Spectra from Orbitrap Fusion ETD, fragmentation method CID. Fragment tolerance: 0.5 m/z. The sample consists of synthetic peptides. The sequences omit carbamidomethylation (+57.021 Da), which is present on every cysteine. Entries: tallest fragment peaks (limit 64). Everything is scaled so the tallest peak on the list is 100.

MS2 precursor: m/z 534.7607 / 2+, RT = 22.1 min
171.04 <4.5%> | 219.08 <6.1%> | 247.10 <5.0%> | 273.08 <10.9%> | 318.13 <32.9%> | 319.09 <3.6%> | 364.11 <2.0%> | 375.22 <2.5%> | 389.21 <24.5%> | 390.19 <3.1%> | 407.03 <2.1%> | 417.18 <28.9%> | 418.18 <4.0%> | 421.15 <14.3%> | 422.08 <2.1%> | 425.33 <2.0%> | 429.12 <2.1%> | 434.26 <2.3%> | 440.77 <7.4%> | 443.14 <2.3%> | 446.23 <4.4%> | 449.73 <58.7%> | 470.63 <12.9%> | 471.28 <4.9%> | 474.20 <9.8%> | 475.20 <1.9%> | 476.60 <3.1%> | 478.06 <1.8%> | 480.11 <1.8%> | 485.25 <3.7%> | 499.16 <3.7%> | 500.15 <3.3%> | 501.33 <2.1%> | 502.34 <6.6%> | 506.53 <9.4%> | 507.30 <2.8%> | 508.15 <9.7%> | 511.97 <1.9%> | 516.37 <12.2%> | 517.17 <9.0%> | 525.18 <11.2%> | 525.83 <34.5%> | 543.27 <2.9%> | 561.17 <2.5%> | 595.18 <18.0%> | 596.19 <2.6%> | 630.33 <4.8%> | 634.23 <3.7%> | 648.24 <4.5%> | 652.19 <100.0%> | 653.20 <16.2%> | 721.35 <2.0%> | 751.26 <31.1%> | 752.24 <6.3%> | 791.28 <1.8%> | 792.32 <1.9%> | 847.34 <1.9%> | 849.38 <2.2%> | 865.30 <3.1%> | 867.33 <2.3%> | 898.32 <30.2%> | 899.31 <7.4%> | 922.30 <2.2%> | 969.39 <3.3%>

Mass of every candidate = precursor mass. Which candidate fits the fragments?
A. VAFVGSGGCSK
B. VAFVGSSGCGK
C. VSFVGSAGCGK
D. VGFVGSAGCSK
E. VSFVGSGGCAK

B, which is VAFVGSSGCGK.

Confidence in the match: 99%
Fragment annotation: 171.04: b2 | 318.13: b3 | 364.11: y3 | 389.21: a4 | 417.18: b4 | 418.18: b4+i | 421.15: y4 | 422.08: y4+i | 446.23: a5 | 449.73: y9^2 | 474.20: b5 | 475.20: b5+i | 485.25: y10^2 | 508.15: y5 | 525.83: prec-H2O^2 | 543.27: b6-H2O | 561.17: b6 | 595.18: y6 | 596.19: y6+i | 630.33: b7-H2O | 634.23: y7-H2O | 648.24: b7 | 652.19: y7 | 653.20: y7+i | 751.26: y8 | 752.24: y8+i | 847.34: b9-H2O | 865.30: b9 | 898.32: y9 | 899.31: y9+i | 922.30: b10 | 969.39: y10